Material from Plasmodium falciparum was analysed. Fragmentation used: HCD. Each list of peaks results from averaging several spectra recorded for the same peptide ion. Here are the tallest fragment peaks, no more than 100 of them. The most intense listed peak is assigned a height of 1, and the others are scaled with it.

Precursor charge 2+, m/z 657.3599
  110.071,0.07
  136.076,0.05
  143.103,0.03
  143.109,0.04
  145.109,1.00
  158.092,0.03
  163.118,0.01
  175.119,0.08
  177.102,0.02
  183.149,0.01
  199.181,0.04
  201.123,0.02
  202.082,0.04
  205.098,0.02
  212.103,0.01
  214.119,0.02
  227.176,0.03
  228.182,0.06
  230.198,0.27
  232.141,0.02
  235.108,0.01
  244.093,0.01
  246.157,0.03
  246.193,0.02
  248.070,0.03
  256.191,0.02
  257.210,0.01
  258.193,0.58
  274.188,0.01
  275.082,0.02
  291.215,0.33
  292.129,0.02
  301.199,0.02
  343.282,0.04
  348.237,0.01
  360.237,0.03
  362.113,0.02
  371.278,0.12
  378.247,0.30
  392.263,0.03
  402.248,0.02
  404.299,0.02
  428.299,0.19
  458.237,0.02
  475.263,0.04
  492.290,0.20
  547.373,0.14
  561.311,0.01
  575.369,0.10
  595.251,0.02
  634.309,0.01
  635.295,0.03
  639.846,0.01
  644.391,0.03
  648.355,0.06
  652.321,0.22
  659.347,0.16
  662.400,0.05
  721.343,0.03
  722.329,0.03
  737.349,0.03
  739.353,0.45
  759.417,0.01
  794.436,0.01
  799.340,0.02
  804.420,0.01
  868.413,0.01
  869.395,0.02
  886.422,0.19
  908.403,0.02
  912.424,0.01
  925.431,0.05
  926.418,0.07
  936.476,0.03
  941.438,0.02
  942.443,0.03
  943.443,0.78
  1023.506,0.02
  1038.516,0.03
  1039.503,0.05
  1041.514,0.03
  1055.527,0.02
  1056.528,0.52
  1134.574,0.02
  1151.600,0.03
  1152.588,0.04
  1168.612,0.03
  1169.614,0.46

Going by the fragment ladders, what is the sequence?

A precursor at m/z 657.3599 with charge 2+ means a neutral mass of 1312.705 Da.

y fragments, read from the C-terminus, starting with one water and one proton (19.018):
y1 291.215: +272.197 = K(+144.10)
y2 378.247: +87.032 = S
y3 492.290: +114.043 = N
y? 652.321: +160.031 = perhaps C + G (order unknown)
y? 739.353: +87.032 = S
y? 886.422: +147.069 = F
y? 943.443: +57.021 = G
y? 1056.528: +113.085 = L/I
Gap between the last y ion and the whole peptide (MH+): 257.18 = L/I with the terminal +144.10

b ions, from the N-terminus, starting at a proton (1.007):
b1 258.193: +257.186 = L/I with the terminal +144.10
b2 371.278: +113.085 = L/I
b3 428.299: +57.021 = G
b4 575.369: +147.070 = F
b5 662.400: +87.031 = S
b? 936.476: +274.076 = an open gap
b? 1023.506: +87.030 = S
Delta mass, final b ion to full peptide (MH+ minus water): 272.20 = K(+144.10)

Reading, N- to C-terminus: [iTRAQ4plex]-LLGFS{160.031}NSK[iTRAQ4plex] (unresolved stretches are given as masses). Each L may be isoleucine.

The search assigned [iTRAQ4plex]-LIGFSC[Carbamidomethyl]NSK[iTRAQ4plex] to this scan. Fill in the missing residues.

The gap of 160.031 is C[Carbamidomethyl], calculated 160.031.
Peptide mass: 1312.705 Da (calculated).

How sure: 99%
Labelled peaks: 145.109 -> tag ion; 943.443 -> y7; 258.193 -> b1; 1056.528 -> y8; 739.353 -> y5; 291.215 -> y1; 378.247 -> y2; 230.198 -> a1; 652.321 -> y4; 492.290 -> y3; 428.299 -> b3; 886.422 -> y6; 547.373 -> a4; 371.278 -> b2; 575.369 -> b4; 926.418 -> y7-NH3; 648.355 -> precursor-H2O++; 925.431 -> y7-H2O; 1039.503 -> y8-NH3; 662.400 -> b5; 202.082 -> int(NS); 475.263 -> y3-NH3; 343.282 -> a2; 360.237 -> y2-H2O; 635.295 -> y4-NH3; 721.343 -> y5-H2O; 1038.516 -> y8-H2O; 644.391 -> b5-H2O; 722.329 -> y5-NH3; 936.476 -> b7; 248.070 -> int(SC[Carbamidomethyl]); 362.113 -> int(SC[Carbamidomethyl]N); 292.129 -> int(GFS); 205.098 -> int(GF); 1023.506 -> b8; 275.082 -> int(C[Carbamidomethyl]N); 177.102 -> int(GF-CO); 869.395 -> y6-NH3; 868.413 -> y6-H2O; 804.420 -> b6-H2O; 235.108 -> int(FS); 274.188 -> y1-NH3; 634.309 -> y4-H2O